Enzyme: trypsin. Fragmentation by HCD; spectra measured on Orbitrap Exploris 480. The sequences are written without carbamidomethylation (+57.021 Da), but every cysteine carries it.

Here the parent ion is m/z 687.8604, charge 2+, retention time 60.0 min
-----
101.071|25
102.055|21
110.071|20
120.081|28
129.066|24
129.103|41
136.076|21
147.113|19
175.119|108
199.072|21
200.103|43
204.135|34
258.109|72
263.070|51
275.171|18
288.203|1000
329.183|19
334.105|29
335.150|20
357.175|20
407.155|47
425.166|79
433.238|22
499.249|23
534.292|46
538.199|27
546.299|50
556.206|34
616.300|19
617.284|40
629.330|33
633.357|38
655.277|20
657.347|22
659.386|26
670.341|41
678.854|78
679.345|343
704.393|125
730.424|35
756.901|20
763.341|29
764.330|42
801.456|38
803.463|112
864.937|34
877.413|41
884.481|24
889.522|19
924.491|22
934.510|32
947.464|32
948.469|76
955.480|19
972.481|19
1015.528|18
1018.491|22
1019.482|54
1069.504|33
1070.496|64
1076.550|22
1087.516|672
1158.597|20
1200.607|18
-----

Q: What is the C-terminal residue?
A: R (arginine).

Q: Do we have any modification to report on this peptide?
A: No modification to report.

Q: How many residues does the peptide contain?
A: Length: 12 residues.

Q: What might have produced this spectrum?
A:
#1 QASFGVRPEDLR, probability 0.98

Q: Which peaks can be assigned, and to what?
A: 101.071 a1; 102.055 imm E; 120.081 imm F; 175.119 y1; 200.103 b2; 288.203 y2; 629.330 y5; 678.854 parent-H2O²⁺; 679.345 parent-NH3²⁺; 884.481 y7; 924.491 y8-NH3; 955.480 b9-NH3; 972.481 b9; 1069.504 b10-H2O; 1070.496 b10-NH3; 1087.516 b10; 1158.597 y10-NH3; 1200.607 b11
Probable co-eluting peptide: QPDTMVAVTGTAGK/2 at m/z 688.35, with 147.113 y1; 204.135 y2; 275.171 y3; 433.238 y5; 534.292 y6; 633.357 y7; 704.393 y8; 803.463 y9